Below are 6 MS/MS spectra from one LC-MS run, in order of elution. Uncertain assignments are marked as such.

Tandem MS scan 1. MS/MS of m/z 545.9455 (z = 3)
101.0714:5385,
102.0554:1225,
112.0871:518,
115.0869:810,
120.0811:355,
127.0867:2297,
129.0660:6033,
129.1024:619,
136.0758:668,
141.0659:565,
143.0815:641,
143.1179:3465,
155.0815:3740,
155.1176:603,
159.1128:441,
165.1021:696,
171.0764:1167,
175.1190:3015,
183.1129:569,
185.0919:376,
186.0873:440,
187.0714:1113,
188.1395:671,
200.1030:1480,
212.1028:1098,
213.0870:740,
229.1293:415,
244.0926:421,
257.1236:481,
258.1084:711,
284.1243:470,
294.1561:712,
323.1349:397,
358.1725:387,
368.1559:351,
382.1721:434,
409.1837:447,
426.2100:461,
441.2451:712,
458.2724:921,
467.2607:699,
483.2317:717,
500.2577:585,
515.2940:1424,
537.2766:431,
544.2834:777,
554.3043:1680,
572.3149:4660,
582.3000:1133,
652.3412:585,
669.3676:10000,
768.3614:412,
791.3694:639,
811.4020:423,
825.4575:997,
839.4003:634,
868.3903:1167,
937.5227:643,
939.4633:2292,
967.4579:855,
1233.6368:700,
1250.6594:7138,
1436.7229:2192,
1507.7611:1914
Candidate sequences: {"GAAGEPGRDGVPGGP(+15.99)GIR": "70%", "something unlisted": "30%"}
Marked peaks:
mz,ion
175.1190,y1
458.2724,y4
515.2940,y5
572.3149,y6
669.3676,y7
825.4575,y9
1250.6594,y13
1436.7229,y15
1507.7611,y16
129.0660,b2
200.1030,b3
257.1236,b4
868.3903,b10
967.4579,b11
441.2451,y4-NH3
652.3412,y7-NH3
1233.6368,y13-NH3
368.1559,b5-H2O
101.0714,a2
229.1293,a4
939.4633,a11
115.0869,int. AA-CO
127.0867,int. PG-CO
143.0815,int. AA
155.0815,int. PG
171.0764,int. GP(+15.99)
187.0714,int. GE
212.1028,int. PGG
258.1084,int. AGE
284.1243,int. GEP
382.1721,int. PGGP(+15.99)G
426.2100,int. PGRD
483.2317,int. PGRDG
582.3000,int. PGRDGV
102.0554,immonium E
112.0871,immonium R-NH3

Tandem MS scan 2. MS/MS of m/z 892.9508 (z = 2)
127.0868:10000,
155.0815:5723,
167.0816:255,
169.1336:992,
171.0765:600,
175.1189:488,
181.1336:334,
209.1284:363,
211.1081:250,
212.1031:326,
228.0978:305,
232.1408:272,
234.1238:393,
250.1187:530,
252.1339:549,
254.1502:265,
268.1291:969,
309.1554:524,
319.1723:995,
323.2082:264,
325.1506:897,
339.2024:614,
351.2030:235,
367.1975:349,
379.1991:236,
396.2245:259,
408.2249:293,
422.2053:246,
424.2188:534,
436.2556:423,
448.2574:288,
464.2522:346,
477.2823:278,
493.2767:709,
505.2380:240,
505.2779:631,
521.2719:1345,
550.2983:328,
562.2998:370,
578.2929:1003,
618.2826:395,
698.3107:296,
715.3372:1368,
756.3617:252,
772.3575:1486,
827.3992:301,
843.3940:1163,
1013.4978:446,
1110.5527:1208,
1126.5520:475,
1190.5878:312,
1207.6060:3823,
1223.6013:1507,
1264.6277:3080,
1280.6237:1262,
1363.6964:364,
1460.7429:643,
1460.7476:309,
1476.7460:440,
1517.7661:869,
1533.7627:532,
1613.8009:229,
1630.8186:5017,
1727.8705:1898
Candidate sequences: {"GPP(+15.99)GPVGPPGLAGPP(+15.99)GESGR": "65%", "GPPGP(+15.99)VGPPGLAGPP(+15.99)GESGR": "5%", "something unlisted": "30%"}
Marked peaks (best match):
mz,ion
175.1189,y1
232.1408,y2
319.1723,y3
505.2380,y5
618.2826,y6
715.3372,y7
772.3575,y8
843.3940,y9
1013.4978,y11
1110.5527,y12
1207.6060,y13
1264.6277,y14
1363.6964,y15
1460.7476,y16
1517.7661,y17
1630.8186,y18
1727.8705,y19
155.0815,b2
268.1291,b3
325.1506,b4
422.2053,b5
521.2719,b6
578.2929,b7
698.3107,y7-NH3
1190.5878,y13-NH3
1613.8009,y18-NH3
250.1187,b3-H2O
127.0868,a2
493.2767,a6
550.2983,a7
171.0765,int. P(+15.99)G
211.1081,int. PP(+15.99)
252.1339,int. GPP
254.1502,int. GPV
309.1554,int. GPPG
339.2024,int. PGLA
351.2030,int. PVGP
367.1975,int. P(+15.99)GPV
396.2245,int. PGLAG
424.2188,int. P(+15.99)GPVG
436.2556,int. PPGLA
448.2574,int. PVGPP
464.2522,int. PP(+15.99)GPV
505.2779,int. PVGPPG

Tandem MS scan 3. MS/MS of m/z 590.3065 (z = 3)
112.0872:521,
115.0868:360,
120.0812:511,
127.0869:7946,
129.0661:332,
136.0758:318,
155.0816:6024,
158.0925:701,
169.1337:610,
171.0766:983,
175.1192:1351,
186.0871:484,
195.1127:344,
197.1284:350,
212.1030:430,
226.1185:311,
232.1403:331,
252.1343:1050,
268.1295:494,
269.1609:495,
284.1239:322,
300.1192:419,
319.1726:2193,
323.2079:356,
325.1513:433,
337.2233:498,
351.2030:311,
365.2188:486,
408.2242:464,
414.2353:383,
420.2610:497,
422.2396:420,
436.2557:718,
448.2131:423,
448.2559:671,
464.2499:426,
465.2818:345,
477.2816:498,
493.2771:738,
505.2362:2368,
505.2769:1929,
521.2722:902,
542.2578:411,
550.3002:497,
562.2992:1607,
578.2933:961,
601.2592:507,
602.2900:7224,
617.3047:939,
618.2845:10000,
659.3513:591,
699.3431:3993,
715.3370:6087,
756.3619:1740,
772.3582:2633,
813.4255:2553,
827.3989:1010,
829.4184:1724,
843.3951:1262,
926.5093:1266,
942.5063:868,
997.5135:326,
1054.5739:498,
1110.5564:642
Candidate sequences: {"GPPGPVGPPGLAGPP(+15.99)GESGR": "70%", "something unlisted": "30%"}
Marked peaks:
mz,ion
175.1192,y1
232.1403,y2
319.1726,y3
448.2131,y4
505.2362,y5
618.2845,y6
715.3370,y7
772.3582,y8
843.3951,y9
1110.5564,y12
155.0816,b2
252.1343,b3
505.2769,b6
562.2992,b7
659.3513,b8
813.4255,b10
926.5093,b11
1054.5739,b13
158.0925,y1-NH3
601.2592,y6-NH3
127.0869,a2
477.2816,a6
129.0661,int. AG
169.1337,int. PV-CO
171.0766,int. P(+15.99)G
195.1127,int. PP
197.1284,int. PV
226.1185,int. AGP
268.1295,int. GPP(+15.99)
300.1192,int. P(+15.99)GE
325.1513,int. GPP(+15.99)G
351.2030,int. PGPV
365.2188,int. PPGL
408.2242,int. PGPVG
436.2557,int. PPGLA
448.2559,int. PPGPV
493.2771,int. PPGLAG
112.0872,immonium R-NH3

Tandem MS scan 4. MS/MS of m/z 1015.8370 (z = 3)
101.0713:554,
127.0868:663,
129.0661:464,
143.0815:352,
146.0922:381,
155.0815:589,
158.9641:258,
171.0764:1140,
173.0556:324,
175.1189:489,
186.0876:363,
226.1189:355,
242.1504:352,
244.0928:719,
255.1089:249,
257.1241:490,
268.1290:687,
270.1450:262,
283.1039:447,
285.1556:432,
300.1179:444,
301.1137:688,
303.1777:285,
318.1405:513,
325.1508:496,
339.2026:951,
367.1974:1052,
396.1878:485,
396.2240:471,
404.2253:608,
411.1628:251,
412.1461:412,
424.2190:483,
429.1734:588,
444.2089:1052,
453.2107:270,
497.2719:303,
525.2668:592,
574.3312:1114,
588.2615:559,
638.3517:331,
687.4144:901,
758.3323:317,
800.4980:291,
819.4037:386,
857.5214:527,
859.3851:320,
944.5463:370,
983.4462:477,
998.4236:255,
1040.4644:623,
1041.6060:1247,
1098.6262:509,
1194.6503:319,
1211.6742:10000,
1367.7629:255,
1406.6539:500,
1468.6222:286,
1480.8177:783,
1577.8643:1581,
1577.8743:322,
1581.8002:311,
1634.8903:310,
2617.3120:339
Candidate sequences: {"GDAGQP(+15.99)GEKGSP(+15.99)GP(+15.99)QGPP(+15.99)GVP(+15.99)GPSGLIGITGAR": "65%", "something unlisted": "35%"}
Marked peaks:
mz,ion
175.1189,y1
303.1777,y3
404.2253,y4
574.3312,y6
687.4144,y7
800.4980,y8
857.5214,y9
944.5463,y10
1041.6060,y11
1098.6262,y12
1211.6742,y13
1367.7629,y15
1480.8177,y16
1577.8643,y17
1634.8903,y18
2617.3120,y28
173.0556,b2
244.0928,b3
301.1137,b4
429.1734,b5
1468.6222,b16
1194.6503,y13-NH3
283.1039,b4-H2O
411.1628,b5-H2O
412.1461,b5-NH3
127.0868,int. GP-CO
129.0661,int. AG
143.0815,int. P(+15.99)G-CO
155.0815,int. GP
171.0764,int. P(+15.99)G
186.0876,int. GQ
257.1241,int. AGQ
268.1290,int. GPP(+15.99)
270.1450,int. P(+15.99)GV
300.1179,int. P(+15.99)GE
325.1508,int. GPP(+15.99)G
367.1974,int. PP(+15.99)GV
396.1878,int. P(+15.99)QGP
525.2668,int. P(+15.99)GPSGL
101.0713,immonium Q

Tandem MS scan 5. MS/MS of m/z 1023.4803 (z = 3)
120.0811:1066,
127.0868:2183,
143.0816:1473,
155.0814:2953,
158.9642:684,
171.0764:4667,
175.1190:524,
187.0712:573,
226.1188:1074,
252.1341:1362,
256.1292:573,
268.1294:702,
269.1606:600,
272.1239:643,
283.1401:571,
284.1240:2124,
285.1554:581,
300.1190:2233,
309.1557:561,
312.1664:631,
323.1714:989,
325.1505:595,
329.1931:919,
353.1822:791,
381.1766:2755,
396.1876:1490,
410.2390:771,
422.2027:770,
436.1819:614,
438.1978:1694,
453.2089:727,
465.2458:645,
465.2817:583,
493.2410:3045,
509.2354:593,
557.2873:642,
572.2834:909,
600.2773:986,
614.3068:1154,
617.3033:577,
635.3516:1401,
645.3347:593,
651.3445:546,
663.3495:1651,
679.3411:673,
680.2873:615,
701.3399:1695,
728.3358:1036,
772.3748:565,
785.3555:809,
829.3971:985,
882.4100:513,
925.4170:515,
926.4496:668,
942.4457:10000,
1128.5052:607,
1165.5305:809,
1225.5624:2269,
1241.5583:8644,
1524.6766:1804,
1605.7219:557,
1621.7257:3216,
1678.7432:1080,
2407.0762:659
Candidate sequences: {"GLP(+15.99)GPPGAP(+15.99)GPQGFQGPPGEP(+15.99)GEP(+15.99)GASGPMGPR": "30%", "something unlisted": "70%"}
Marked peaks:
mz,ion
175.1190,y1
329.1931,y3
557.2873,y5
614.3068,y6
701.3399,y7
772.3748,y8
829.3971,y9
942.4457,y10
1128.5052,y12
1241.5583,y13
1524.6766,y16
1621.7257,y17
1678.7432,y18
663.3495,b8
312.1664,y3-NH3
925.4170,y10-NH3
323.1714,b4-H2O
645.3347,b8-H2O
635.3516,a8
127.0868,int. GP-CO
143.0816,int. P(+15.99)G-CO
155.0814,int. GP
171.0764,int. P(+15.99)G
187.0712,int. GE
226.1188,int. PQ
252.1341,int. GPP
268.1294,int. P(+15.99)GP
283.1401,int. GPQ
284.1240,int. PGE
300.1190,int. GEP(+15.99)
309.1557,int. GPPG
381.1766,int. PPGE
396.1876,int. P(+15.99)GPQ
422.2027,int. P(+15.99)GPPG
453.2089,int. P(+15.99)GPQG
493.2410,int. P(+15.99)GPPGA
600.2773,int. P(+15.99)GPQGF
120.0811,immonium F

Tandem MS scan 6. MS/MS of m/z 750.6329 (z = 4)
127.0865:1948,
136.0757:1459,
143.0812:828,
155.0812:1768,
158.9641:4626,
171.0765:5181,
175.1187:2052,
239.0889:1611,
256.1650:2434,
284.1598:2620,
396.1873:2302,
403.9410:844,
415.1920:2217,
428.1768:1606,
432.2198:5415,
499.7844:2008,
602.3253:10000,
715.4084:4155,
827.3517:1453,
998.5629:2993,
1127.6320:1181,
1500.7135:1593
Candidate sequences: {"GPSGEP(+15.99)GTAGPP(+15.99)GTP(+15.99)GPQGLLGAP(+15.99)GILGLP(+15.99)GSR": "30%", "something unlisted": "70%"}
Marked peaks:
mz,ion
175.1187,y1
432.2198,y4
602.3253,y6
715.4084,y7
998.5629,y10
499.7844,y10(2+)
155.0812,b2
428.1768,b5
827.3517,b10
415.1920,y4-NH3
127.0865,a2
143.0812,int. P(+15.99)G-CO
171.0765,int. P(+15.99)G
284.1598,int. P(+15.99)GI
396.1873,int. P(+15.99)GPQ

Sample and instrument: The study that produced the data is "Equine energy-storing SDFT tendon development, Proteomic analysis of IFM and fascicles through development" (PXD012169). The sample is from Equus caballus. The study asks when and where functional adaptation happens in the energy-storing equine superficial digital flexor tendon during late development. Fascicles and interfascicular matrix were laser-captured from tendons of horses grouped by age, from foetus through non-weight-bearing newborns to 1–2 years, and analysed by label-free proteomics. Laser capture microdissection of frozen SDFT sections; RapiGest solubilisation, trypsin digestion; UltiMate 3000 nanoLC on a 1 h gradient coupled to Q Exactive; label-free quantification in PEAKS. Sample details: material: superficial digital flexor tendon interfascicular matrix; time: 1-2 years. Protein cleavage by trypsin. Data acquired on Q Exactive.